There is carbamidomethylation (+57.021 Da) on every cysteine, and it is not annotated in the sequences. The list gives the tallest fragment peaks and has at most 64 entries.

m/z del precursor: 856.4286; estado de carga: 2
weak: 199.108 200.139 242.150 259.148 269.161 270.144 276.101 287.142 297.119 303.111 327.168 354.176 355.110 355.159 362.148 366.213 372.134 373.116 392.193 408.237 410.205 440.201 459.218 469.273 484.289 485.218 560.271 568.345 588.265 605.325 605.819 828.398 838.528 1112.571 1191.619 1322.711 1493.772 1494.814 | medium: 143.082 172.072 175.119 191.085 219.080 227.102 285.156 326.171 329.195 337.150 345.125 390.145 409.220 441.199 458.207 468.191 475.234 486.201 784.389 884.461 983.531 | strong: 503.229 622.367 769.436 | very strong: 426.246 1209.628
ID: SMGNLPEVDFPVPPGR
Posterior probability: 99%
Other contenders: none close
Modified residues: none; Elemental formula: C76H118N20O23S; Precursor mass error: +1.6 ppm; Bonds covered: 12 of 15; From protein: POC1 centriolar protein homolog A (POC1A, Q8NBT0); Position in protein: 323-338; Species: Homo sapiens; Observed mass: 1710.843 Da; Residues whose order the peaks leave open: S1-M2, P11-V12, P14-G15
Peak identities:
- int GN, 172.072
- y1, 175.119
- a2, 191.085
- int PE-CO, 199.108
- b2, 219.080
- int PE, 227.102
- b3, 276.101
- int GNL, 285.156
- int MGN, 303.111
- int PEV, 326.171
- y3, 329.195
- a4, 362.148
- b4-H2O, 372.134
- b4-NH3, 373.116
- b4, 390.145
- y4-H2O, 408.237
- y4-NH3, 409.220
- y4, 426.246
- int PEVD, 441.199
- a5, 475.234
- b5-H2O, 485.218
- b5-NH3, 486.201
- b5, 503.229
- int PEVDF, 588.265
- y6, 622.367
- y7, 769.436
- b8, 828.398
- y8, 884.461
- y9, 983.531
- y10, 1112.571
- y11-H2O, 1191.619
- y11, 1209.628
- y12, 1322.711
- y14, 1493.772

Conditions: The sample material stems from Homo sapiens. Fragmentation: HCD.